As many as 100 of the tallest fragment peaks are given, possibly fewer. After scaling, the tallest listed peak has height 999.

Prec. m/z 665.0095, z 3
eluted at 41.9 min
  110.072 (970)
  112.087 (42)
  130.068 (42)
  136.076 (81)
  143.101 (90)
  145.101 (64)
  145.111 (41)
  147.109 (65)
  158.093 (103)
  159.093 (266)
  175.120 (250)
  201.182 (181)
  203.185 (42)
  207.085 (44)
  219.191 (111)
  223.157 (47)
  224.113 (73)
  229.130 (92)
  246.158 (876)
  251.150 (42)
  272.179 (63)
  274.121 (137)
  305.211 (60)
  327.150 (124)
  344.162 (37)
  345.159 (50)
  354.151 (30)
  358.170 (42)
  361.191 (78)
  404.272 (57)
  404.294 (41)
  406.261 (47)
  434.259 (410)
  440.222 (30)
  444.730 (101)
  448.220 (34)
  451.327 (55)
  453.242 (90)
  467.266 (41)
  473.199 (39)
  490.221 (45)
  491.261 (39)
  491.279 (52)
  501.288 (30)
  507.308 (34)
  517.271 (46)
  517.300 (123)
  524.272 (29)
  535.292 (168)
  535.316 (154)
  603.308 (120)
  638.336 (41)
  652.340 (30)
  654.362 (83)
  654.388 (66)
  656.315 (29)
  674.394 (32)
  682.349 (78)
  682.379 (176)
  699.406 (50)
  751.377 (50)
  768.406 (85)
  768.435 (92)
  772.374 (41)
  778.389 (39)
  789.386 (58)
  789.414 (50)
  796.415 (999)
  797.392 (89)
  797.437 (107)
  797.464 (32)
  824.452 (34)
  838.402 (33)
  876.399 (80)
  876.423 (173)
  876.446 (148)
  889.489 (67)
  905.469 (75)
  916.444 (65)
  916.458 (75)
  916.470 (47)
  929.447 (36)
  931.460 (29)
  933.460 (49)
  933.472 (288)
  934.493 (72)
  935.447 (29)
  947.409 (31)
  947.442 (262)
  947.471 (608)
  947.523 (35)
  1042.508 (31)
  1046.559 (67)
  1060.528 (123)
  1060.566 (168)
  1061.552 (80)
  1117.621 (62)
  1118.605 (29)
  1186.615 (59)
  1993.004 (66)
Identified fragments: immonium H (110.072), immonium R-NH3 (112.087), y1-NH3 (158.093), immonium W (159.093), y1 (175.120), internal-HL-CO (223.157), y2-NH3 (229.130), y2 (246.158), internal-HL (251.150), internal-SW (274.121), whole tag (305.211), y3-NH3 (344.162), a1 (406.261), b1 (434.259), y4-NH3 (473.199), y4 (490.221), a2 (507.308), b2-H2O (517.300), y5 (603.308), a3 (654.388), y11^2+ (656.315), b3 (682.379), y6-NH3 (772.374), b4-H2O (778.389), y6 (789.386), b4 (796.415), y7 (876.423), b5-NH3 (916.444), y8-H2O (929.447), b5 (933.472), y8 (947.471), b6 (1046.559), y9 (1060.528), b8-H2O (1186.615), p (1993.004)
Interpretation: [iTRAQ8plex]-ETFNHLASWLEDAR
Est. probability: 99%
Modified residues: an iTRAQ 8-plex tag on the N-terminus
Molecular formula: C82[13C]7H133N24[15N]O27
Share of listed intensity explained: 60%
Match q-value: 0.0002
Observed mass: 1992.007 Da
Residues whose order the peaks leave open: T2-F3, E11-D12

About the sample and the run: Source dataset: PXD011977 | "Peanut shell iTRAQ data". The sample under study is from Arachis hypogaea. The sample: run type: fraction series; material: shell; extract: high-pH reversed-phase peptide fraction; itraq channels: mixed treatment conditions. Proteolysis: trypsin. Instrument: TripleTOF 5600.